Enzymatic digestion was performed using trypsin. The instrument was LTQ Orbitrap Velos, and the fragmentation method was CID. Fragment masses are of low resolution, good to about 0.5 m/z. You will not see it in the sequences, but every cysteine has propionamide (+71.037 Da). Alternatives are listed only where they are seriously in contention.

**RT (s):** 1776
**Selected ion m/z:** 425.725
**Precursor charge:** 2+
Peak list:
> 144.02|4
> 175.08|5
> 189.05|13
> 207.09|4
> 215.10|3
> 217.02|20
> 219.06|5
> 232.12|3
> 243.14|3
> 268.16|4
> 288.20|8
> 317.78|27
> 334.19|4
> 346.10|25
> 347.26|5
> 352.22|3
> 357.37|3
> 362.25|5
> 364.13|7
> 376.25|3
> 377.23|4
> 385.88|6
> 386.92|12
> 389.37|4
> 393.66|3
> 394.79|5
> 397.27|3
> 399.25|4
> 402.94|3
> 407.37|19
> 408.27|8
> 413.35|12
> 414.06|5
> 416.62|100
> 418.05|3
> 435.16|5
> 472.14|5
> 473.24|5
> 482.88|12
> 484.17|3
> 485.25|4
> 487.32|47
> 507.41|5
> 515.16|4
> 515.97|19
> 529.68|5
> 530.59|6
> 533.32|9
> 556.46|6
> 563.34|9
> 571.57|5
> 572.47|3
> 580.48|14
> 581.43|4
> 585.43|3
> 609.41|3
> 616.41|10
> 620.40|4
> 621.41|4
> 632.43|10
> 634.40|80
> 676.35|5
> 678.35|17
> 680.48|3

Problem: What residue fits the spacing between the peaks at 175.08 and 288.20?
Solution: Measured gap 113.12 versus residue mass 113.08: a match to leucine or isoleucine (L/I).

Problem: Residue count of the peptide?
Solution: 7 residues.

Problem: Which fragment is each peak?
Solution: 175.08 (y1); 288.20 (y2); 487.32 (y4); 634.40 (y5); 317.78 (y5++); 217.02 (b2); 364.13 (b3); 435.16 (b4); 563.34 (b5); 676.35 (b6); 399.25 (y3-NH3); 616.41 (y5-H2O); 346.10 (b3-H2O); 189.05 (a2); 416.62 (precursor-H2O++)

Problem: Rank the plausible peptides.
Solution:
* DTFAQIR	high

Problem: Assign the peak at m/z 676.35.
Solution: The peak at m/z 676.35 is the ion b6, which here means the first 6 residues (DTFAQI), charge 1+.